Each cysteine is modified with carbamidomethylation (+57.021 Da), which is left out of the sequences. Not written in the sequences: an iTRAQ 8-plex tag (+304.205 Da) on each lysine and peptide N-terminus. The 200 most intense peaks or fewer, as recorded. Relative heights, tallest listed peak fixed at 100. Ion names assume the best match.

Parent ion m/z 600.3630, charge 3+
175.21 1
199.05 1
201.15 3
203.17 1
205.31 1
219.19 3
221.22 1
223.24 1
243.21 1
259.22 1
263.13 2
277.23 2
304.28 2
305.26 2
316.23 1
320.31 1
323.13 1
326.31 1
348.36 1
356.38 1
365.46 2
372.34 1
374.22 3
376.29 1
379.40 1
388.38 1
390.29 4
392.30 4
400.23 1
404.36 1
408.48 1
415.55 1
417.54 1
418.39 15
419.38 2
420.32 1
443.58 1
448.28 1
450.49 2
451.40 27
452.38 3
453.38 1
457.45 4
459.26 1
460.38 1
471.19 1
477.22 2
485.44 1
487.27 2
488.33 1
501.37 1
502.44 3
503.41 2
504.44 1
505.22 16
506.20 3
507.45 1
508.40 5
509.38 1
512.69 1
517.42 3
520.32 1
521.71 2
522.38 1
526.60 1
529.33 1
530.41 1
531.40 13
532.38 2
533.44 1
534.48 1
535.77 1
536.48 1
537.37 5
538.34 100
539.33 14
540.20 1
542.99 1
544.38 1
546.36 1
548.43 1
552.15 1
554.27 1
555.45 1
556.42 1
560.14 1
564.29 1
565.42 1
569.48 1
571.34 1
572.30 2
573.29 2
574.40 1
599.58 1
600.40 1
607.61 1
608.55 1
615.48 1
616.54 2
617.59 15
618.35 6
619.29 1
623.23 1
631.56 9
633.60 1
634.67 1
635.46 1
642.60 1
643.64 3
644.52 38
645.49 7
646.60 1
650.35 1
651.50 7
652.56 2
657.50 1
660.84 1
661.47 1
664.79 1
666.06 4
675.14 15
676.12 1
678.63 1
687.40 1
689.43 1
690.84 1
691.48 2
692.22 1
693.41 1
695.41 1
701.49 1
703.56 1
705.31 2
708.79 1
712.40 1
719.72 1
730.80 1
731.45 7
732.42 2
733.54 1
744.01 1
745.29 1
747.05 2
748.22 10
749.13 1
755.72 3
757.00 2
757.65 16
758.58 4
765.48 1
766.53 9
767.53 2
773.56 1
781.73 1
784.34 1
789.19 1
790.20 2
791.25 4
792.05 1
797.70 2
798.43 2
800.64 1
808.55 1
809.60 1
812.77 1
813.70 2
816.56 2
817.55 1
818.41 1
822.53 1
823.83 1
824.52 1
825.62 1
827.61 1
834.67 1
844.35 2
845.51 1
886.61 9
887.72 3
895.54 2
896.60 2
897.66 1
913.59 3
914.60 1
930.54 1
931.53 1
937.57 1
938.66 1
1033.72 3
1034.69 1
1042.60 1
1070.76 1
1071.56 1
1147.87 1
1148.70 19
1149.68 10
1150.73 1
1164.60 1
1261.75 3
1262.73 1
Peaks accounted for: {"451.40": "y1", "538.34": "y2", "651.50": "y3", "766.53": "y4", "913.59": "y5", "457.45": "y5(2+)", "418.39": "b1", "531.40": "b2", "644.52": "b3", "757.65": "b4", "886.61": "b5", "1033.72": "b6", "517.42": "b6(2+)", "1148.70": "b7", "1261.75": "b8", "631.56": "b8(2+)", "675.14": "b9(2+)", "508.40": "b6-H2O(2+)", "666.06": "b9-H2O(2+)", "390.29": "a1", "419.38": "b1 isotope", "452.38": "y1 isotope", "532.38": "b2 isotope", "539.33": "y2 isotope", "645.49": "b3 isotope", "652.56": "y3 isotope", "758.58": "b4 isotope", "767.53": "y4 isotope", "887.72": "b5 isotope", "914.60": "y5 isotope", "1034.69": "b6 isotope", "1149.68": "b7 isotope", "1262.73": "b8 isotope"}
Match: ILILEM[+15.9949]DISK
ID confidence: confident
Mods: oxidation on M6; Chemical formula: C67[13C]14H143N17[15N]2O23S; Backbone bonds with an ion: 9 of 9; Order taken from the database: none

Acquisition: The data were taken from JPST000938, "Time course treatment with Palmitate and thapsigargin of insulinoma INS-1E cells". The sample was taken from Rattus rattus. Digestion of the proteins employed trypsin. Which instrument and fragmentation? LTQ Orbitrap Velos and CID. Fragment tolerance: 0.5 m/z.